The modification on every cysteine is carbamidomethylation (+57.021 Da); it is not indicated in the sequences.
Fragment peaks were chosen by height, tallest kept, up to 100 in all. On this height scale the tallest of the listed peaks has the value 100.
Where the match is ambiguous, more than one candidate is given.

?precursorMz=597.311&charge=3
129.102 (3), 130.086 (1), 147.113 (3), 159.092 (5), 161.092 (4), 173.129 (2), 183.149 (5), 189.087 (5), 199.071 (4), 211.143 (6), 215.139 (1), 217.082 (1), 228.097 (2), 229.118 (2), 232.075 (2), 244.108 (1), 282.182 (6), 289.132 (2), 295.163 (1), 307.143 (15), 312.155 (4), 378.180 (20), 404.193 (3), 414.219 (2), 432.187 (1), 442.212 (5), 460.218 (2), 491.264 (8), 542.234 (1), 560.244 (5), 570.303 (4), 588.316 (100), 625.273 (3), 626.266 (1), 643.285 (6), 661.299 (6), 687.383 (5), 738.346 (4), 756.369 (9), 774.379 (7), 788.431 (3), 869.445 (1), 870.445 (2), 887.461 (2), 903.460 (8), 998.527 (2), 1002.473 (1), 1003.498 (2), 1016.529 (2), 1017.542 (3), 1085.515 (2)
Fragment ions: 588.316 = y5, 378.180 = y3, 307.143 = y2, 756.369 = b7-H2O, 491.264 = y4, 903.460 = y8, 774.379 = b7, 643.285 = b6-H2O, 661.299 = b6, 282.182 = internal PLA, 211.143 = internal PL, 442.212 = internal PLAC, 183.149 = internal PL-CO, 189.087 = b2, 159.092 = imm W, 560.244 = b5, 687.383 = y6, 161.092 = a2, 199.071 = internal DT-H2O, 788.431 = y7, 404.193 = a4, 129.102 = y1-H2O, 147.113 = y1, 289.132 = y2-H2O, 229.118 = internal LD, 232.075 = internal AC, 887.461 = b8, 998.527 = y9-H2O, 1085.515 = b10-H2O, 228.097 = b3-H2O, 215.139 = internal TL, 432.187 = b4, 244.108 = internal GW, 542.234 = b5-H2O, 130.086 = y1-NH3, 869.445 = b8-H2O, 217.082 = internal DT
Ranking:
- TSGWQTLLDTVPLACK - 0.99
Calculated monoisotopic mass: 1788.9080 Da
Intensity explained: 89%
Cleavages seen: 13 of 15
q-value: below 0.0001
Taxon: Sordaria macrospora
Neutral mass: 1788.911 Da

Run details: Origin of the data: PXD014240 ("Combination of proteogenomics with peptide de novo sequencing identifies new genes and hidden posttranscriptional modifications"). This one is from Sordaria macrospora. Sample details: strain: R19027 (wild type); genotype: wild type; genome: PRJNA391581; material: mycelium; time: 7 days; medium: BMM liquid medium; method: trypsin digestion, pH 8. Digestion was done with trypsin.